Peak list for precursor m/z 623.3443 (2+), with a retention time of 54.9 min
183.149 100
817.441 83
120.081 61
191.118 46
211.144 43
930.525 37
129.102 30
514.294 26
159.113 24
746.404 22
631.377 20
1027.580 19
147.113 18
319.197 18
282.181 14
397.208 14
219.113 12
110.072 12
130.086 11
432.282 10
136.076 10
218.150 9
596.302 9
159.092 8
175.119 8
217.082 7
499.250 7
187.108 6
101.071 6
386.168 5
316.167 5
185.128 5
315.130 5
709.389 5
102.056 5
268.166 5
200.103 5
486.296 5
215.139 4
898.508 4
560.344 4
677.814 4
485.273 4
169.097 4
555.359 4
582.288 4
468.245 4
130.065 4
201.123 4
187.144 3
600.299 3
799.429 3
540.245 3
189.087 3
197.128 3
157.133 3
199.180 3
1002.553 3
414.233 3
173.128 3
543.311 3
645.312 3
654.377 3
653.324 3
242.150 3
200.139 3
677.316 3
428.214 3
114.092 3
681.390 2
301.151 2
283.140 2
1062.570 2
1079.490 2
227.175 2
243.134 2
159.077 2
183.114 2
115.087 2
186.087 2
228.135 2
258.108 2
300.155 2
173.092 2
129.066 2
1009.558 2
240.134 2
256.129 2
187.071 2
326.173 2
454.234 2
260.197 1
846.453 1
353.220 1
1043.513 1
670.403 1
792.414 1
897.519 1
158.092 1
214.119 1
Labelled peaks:
- y1+, 147.113
- y2+, 218.150
- y3+, 319.197
- y4+, 432.282
- y5+, 560.344
- y6+, 631.377
- y7+, 746.404
- y8+, 817.441
- y9+, 930.525
- y10+, 1027.580
- y10++, 514.294
- b2+, 219.113
- b3+, 316.167
- y1-H2O+, 129.102
- y1-NH3+, 130.086
- y2-H2O+, 200.139
- y2-NH3+, 201.123
- y5-NH3+, 543.311
- y8-H2O+, 799.429
- a2+, 191.118
- int LA-CO, 157.133
- int AD-CO, 159.077
- int TA, 173.092
- int PL-CO, 183.149
- int LA, 185.128
- int AD, 187.071
- int LT-CO, 187.144
- int LT-H2O, 197.128
- int AQ, 200.103
- int PL, 211.144
- int LT, 215.139
- int QL, 242.150
- int ADA, 258.108
- int PLA, 282.181
- int LAD, 300.155
- int DAQ, 315.130
- int ADAQ, 386.168
- int PLAD, 397.208
- int AQLT, 414.233
- int DAQL, 428.214
- int PLADA, 468.245
- int PLADAQ, 596.302
- immonium Q, 101.071
- immonium F, 120.081
Proposed peptide: AFPLADAQLTAK
Confidence: confident, 99%
PTMs: none | Chemical formula: C57H92N14O17 | Precursor mass error: -2.0 ppm | Bonds covered: 10 of 11 | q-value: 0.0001 | Protein: NHP2-like protein 1 homolog (hoip, Q9U3Z7) | Protein positions: 9-20 | Species: Drosophila melanogaster | Precursor neutral mass: 1244.674 Da

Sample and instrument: Organism: Drosophila melanogaster. Proteins were digested with trypsin. The measurements used Q Exactive as the mass spectrometer and HCD for fragmentation.